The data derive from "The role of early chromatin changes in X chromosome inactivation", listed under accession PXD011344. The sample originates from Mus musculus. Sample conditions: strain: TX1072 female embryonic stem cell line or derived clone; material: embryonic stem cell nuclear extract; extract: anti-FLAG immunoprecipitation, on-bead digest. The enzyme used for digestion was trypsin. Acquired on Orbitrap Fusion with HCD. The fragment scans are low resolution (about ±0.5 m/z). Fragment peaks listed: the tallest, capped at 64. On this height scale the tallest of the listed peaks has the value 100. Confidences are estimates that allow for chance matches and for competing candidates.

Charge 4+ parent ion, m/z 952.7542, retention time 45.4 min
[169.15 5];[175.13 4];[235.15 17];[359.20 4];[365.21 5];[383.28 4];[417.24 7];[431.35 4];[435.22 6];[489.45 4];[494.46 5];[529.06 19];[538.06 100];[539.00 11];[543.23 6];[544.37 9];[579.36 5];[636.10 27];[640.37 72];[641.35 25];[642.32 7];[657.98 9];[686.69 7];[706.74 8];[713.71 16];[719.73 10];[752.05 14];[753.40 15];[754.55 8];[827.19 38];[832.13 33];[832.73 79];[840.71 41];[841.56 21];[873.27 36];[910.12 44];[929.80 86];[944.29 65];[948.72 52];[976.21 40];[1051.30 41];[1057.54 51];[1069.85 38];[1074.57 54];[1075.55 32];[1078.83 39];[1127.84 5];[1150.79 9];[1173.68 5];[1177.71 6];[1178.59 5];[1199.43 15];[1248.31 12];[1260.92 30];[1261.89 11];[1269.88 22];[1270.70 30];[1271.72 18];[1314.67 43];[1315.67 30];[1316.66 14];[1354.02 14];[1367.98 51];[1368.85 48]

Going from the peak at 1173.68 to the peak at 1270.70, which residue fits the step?
Here the gap is 97.02, a match for proline (P) with its residue mass of 97.05.

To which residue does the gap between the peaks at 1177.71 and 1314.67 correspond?
It works out to 136.96, which fits histidine (H) (residue mass 137.06).

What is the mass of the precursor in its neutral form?
Take the m/z, subtract 1.00728, multiply what remains by 4, and you get 3806.988 Da.

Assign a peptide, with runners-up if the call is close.
GDGLVAPRPGSVAHPPHVIPNSPPSTPVPHSLPPSPSR
Confidence in the match: 99%

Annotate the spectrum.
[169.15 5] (?);[175.13 4] (y(1));[235.15 17] (?);[359.20 4] (y(3));[365.21 5] (?);[383.28 4] (?);[417.24 7] (?);[431.35 4] (?);[435.22 6] (?);[489.45 4] (y(9)²⁺);[494.46 5] (?);[529.06 19] (?);[538.06 100] (y(10)²⁺);[539.00 11] (?);[543.23 6] (y(5));[544.37 9] (?);[579.36 5] (?);[636.10 27] (y(12)²⁺);[640.37 72] (y(6));[641.35 25] (y(6) M+1);[642.32 7] (?);[657.98 9] (b(14)²⁺);[686.69 7] (?);[706.74 8] (?);[713.71 16] (?);[719.73 10] (b(22)³⁺);[752.05 14] (b(23)³⁺);[753.40 15] (y(7));[754.55 8] (y(7) M+1);[827.19 38] (y(16)²⁺);[832.13 33] (y(24)³⁺);[832.73 79] (?);[840.71 41] (?);[841.56 21] (?);[873.27 36] (b(18)²⁺);[910.12 44] (?);[929.80 86] (b(19)²⁺);[944.29 65] (?);[948.72 52] (?);[976.21 40] (y(19)²⁺);[1051.30 41] (?);[1057.54 51] (?);[1069.85 38] (?);[1074.57 54] (y(10));[1075.55 32] (y(10) M+1);[1078.83 39] (b(22)²⁺);[1127.84 5] (?);[1150.79 9] (y(22)²⁺);[1173.68 5] (y(11));[1177.71 6] (b(13));[1178.59 5] (b(13) M+1);[1199.43 15] (y(23)²⁺);[1248.31 12] (?);[1260.92 30] (b(26)-H2O²⁺);[1261.89 11] (?);[1269.88 22] (b(26)²⁺);[1270.70 30] (y(12));[1271.72 18] (y(12) M+1);[1314.67 43] (b(14));[1315.67 30] (b(14) M+1);[1316.66 14] (?);[1354.02 14] (?);[1367.98 51] (b(28)²⁺);[1368.85 48] (?)

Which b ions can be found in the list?
b13, b14, b18, b19, b22, b23, b26 and b28.

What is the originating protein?
Sickle tail protein (Skt, A2AQ25), residues 292 to 329 (other genes whose proteins hold it: 1).

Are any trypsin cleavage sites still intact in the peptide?
The peptide contains none.